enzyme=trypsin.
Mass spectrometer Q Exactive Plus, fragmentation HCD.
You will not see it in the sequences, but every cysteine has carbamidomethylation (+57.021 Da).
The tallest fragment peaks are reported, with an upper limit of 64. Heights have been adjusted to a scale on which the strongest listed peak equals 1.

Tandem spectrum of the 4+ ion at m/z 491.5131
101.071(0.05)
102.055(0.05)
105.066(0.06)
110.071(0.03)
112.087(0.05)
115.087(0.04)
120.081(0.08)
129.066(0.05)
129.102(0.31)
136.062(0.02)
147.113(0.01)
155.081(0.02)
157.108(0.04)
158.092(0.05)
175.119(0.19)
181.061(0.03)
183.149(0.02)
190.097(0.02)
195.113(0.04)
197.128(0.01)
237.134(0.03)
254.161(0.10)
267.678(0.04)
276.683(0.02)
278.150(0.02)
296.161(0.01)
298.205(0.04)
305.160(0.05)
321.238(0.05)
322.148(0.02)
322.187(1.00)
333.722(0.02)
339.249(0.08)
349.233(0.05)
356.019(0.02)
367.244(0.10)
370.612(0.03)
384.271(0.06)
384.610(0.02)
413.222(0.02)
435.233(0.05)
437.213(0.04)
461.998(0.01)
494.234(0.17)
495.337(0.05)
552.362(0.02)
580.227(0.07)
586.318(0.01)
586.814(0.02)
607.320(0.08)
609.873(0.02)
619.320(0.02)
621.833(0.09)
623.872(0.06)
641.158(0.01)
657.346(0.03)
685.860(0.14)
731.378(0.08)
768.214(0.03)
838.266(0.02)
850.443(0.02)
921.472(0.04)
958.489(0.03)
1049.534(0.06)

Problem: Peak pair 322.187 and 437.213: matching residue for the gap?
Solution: The gap comes to 115.026. The residue that fits is aspartate (D), residue mass 115.027.

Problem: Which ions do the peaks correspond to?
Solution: 101.071 is GA-CO internal, 102.055 is E immonium, 112.087 is R-NH3 immonium, 120.081 is F immonium, 129.066 is GA internal, 157.108 is y1-H2O, 158.092 is y1-NH3, 175.119 is y1, 237.134 is b2-NH3, 254.161 is b2, 267.678 is b5-H2O++, 276.683 is b5++, 305.160 is y2-NH3, 322.187 is y2, 339.249 is a3, 349.233 is b3-H2O, 367.244 is b3, 437.213 is y3, 495.337 is b4, 552.362 is b5, 586.318 is y10-H3PO4++, 586.814 is y10-H3PO4++ M+1, 619.320 is y5-H3PO4, 621.833 is y11-H3PO4++, 623.872 is b12++, 657.346 is y12-H3PO4++, 685.860 is y13-H3PO4++, 958.489 is y8-H3PO4

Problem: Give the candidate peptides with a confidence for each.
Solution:
* RPIKGAAGRPLELS[Phospho]DFR: confident

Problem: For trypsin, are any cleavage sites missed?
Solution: 1, after K4.

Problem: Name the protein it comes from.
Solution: Lamina-associated polypeptide 2, isoforms beta/gamma (TMPO, P42167), residues 365 to 381.

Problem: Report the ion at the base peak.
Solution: It is y2 at m/z 322.187: the last 2 residues (FR), charge 1+.

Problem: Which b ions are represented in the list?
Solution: b2, b3, b4, b5 and b12.